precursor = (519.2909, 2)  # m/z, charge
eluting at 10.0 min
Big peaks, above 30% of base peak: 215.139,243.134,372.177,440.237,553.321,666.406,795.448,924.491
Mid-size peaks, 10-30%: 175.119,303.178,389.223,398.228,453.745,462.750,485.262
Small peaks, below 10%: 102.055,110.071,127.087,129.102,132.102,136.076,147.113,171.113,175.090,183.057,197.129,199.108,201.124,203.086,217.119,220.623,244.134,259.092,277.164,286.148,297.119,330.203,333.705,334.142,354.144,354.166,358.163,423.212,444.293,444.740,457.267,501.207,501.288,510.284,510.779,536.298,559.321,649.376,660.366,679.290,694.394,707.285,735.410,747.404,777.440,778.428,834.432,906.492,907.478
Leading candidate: LEEILHQR (0.99)
Elemental formula: C45H76N14O14
Error: +0.7 ppm
Matched intensity: 85%
Cleavages seen: 7 of 7
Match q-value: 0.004
Measured neutral mass: 1036.567 Da
Explained peaks:
y1 175.119
y2 303.178
y3 440.237
y4 553.321
y4++ 277.164
y5 666.406
y5++ 333.705
y6 795.448
y6++ 398.228
y7 924.491
y7++ 462.750
b2 243.134
b3 372.177
b4 485.262
b6 735.410
y2-NH3 286.148
y3-NH3 423.212
y4-NH3 536.298
y5-NH3 649.376
y6-H2O 777.440
y6-NH3 778.428
y6-H2O++ 389.223
y7-H2O++ 453.745
b3-H2O 354.166
a2 215.139
a4 457.267
p-H2O++ 510.284
p-NH3++ 510.779
int EE 259.092
E immonium 102.055
H immonium 110.071

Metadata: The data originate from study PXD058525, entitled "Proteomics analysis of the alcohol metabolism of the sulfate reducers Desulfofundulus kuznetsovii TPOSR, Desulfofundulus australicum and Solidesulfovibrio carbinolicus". Experimental condition: organism: Desulfofundulus kuznetsovii; strain: TPOSR; material: cells; genotype: wild type; treatment: electron donor: butanol; dose: 5 mM; medium: sulfate basal medium with cobalt and vitamin B12; time: mid-exponential phase; setting: 55 °C. The proteins had been digested by trypsin. Note that the data were acquired on Orbitrap Exploris 480 with HCD fragmentation.